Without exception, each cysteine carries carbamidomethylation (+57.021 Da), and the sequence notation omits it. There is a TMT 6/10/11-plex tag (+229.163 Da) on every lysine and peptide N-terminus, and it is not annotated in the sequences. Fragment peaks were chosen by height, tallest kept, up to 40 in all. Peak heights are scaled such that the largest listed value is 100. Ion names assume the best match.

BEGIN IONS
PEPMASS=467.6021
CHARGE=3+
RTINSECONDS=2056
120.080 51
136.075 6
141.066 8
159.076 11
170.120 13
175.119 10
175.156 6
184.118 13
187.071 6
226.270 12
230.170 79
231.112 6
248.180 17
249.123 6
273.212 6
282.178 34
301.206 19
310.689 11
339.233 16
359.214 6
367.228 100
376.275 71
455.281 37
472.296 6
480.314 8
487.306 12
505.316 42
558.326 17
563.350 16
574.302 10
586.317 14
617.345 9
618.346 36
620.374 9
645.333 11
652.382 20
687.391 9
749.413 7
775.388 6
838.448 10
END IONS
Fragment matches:
| m/z | ion |
|---|---|
| 376.28 | y1 +K |
| 505.32 | y2 +E |
| 652.38 | y3 +F |
| 838.45 | y5 +GE |
| 367.23 | b1 +H |
| 184.12 | b1 2+ |
| 480.31 | b2 +L |
| 563.35 | b3 +T[Dehydrated] |
| 282.18 | b3 2+ |
| 620.37 | b4 +G |
| 310.69 | b4 2+ |
| 749.41 | b5 +E |
| 487.31 | y2-H2O |
| 339.23 | a1 |
| 141.07 | int T[Dehydrated]G |
| 159.08 | int GE-CO |
| 187.07 | int GE |
| 120.08 | imm F |
| 230.17 | tag ion |
Peptide: HLT[Dehydrated]GEFEK
Conf.: 90%
PTMs: dehydration on T3
Chemical formula: C59[13C]8H103N13[15N]2O17
Monoisotopic mass: 1399.7865 Da
Intensity explained: 67%
From protein: GTP-binding nuclear protein Ran (RAN, P62826)
Position in protein: 30-37
Protein's organism: Homo sapiens
Neutral mass: 1399.784 Da

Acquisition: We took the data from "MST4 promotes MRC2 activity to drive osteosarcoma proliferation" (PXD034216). The analysed material came from Homo sapiens. Recorded for this sample: strain: SaOS-2; material: osteosarcoma cells; tmt mix: MST4 overexpression and empty vector control, three replicates each. Protease used: trypsin. Fragmentation: HCD; instrument: Orbitrap Fusion.